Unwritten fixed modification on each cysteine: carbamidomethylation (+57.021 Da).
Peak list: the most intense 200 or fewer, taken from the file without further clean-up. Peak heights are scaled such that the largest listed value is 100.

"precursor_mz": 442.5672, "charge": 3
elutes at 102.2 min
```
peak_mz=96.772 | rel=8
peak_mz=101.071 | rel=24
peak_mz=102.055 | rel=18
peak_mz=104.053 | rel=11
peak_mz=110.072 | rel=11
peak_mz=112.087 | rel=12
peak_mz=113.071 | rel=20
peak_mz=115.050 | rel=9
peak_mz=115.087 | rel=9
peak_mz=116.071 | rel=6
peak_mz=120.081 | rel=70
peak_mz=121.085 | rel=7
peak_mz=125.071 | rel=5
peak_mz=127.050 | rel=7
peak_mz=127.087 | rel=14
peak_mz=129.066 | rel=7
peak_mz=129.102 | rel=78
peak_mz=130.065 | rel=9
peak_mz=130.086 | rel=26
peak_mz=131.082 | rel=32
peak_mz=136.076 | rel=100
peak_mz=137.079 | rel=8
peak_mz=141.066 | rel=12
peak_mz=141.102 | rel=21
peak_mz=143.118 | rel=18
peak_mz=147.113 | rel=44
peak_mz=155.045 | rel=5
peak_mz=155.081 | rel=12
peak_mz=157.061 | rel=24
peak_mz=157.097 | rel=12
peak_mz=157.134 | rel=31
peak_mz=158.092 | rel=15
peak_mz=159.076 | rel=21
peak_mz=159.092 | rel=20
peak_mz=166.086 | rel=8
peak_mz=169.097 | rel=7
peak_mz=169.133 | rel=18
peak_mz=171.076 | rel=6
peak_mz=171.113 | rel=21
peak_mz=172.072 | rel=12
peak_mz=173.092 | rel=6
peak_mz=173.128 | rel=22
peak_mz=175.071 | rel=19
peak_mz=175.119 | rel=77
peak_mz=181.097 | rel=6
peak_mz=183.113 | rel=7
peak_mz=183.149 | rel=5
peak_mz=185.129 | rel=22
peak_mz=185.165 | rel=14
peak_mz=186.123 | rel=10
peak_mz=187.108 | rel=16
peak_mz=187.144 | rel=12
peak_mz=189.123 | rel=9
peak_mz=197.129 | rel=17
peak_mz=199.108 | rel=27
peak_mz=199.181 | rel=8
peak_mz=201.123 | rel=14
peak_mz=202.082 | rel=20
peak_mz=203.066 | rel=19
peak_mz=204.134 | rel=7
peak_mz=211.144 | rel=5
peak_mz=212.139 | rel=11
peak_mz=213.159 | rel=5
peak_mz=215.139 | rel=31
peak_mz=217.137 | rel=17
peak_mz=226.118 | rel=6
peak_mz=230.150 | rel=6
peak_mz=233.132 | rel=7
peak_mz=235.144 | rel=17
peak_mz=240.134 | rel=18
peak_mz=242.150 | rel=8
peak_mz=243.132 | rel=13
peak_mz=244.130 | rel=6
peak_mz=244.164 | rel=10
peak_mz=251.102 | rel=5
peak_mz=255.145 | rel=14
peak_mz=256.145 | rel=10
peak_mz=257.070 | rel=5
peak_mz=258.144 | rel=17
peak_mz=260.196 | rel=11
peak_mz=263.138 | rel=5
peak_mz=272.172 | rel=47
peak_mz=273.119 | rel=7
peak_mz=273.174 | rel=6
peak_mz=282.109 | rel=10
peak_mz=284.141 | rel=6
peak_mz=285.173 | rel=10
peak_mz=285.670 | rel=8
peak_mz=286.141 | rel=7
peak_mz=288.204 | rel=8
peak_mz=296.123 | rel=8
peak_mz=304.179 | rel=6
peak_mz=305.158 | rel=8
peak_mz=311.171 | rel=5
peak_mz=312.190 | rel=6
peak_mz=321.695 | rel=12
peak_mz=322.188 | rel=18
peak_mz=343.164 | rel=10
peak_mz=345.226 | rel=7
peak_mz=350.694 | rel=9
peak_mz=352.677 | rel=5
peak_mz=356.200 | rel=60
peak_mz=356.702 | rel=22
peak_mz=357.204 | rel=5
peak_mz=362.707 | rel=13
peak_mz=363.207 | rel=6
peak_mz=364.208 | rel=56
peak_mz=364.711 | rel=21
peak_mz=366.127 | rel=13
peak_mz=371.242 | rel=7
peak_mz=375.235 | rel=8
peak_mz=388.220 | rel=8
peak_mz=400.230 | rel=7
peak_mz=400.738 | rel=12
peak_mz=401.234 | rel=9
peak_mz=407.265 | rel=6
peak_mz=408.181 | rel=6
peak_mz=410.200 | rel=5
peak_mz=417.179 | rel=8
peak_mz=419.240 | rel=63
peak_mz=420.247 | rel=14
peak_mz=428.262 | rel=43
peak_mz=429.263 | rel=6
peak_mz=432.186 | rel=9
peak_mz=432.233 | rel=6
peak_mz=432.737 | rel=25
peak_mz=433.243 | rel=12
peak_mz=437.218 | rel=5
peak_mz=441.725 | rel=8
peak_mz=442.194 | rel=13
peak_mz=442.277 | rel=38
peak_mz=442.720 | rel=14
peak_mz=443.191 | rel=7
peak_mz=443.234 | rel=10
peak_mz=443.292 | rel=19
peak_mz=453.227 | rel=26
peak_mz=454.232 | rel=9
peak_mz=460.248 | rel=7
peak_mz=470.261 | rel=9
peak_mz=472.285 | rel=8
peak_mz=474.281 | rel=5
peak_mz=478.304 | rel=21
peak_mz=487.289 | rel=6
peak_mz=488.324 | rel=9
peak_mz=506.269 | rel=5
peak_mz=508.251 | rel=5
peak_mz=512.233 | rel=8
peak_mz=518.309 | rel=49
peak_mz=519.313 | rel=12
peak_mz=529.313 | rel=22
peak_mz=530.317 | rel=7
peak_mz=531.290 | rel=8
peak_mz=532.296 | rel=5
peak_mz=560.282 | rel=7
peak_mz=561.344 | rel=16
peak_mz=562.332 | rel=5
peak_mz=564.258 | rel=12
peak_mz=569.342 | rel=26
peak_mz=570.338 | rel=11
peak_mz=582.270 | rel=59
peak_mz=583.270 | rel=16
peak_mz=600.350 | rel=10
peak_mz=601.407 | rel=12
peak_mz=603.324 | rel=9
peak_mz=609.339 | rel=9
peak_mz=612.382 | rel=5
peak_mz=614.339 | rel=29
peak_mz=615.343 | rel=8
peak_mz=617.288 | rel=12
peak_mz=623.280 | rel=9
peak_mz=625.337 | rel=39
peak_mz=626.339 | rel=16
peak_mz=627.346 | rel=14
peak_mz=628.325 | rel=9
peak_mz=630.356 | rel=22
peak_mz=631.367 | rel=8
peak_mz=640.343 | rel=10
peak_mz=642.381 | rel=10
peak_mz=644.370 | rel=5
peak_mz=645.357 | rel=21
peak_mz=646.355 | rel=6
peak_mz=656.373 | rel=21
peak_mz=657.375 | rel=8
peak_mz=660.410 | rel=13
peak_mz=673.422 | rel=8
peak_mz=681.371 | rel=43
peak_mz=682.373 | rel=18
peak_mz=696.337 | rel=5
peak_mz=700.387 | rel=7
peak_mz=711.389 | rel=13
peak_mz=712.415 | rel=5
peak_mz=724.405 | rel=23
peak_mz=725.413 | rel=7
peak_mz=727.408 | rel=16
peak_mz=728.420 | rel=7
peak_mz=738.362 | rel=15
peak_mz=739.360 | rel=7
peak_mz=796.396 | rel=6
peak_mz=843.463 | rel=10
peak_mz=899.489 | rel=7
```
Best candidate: unassigned
Neutral mass: 1324.680 Da

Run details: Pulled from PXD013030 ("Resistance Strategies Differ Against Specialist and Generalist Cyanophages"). Experimental condition: organism: Synechococcus; treatment: cyanophage infection. Cleavage enzyme: trypsin. The spectra come from Q Exactive, and fragmentation was by HCD.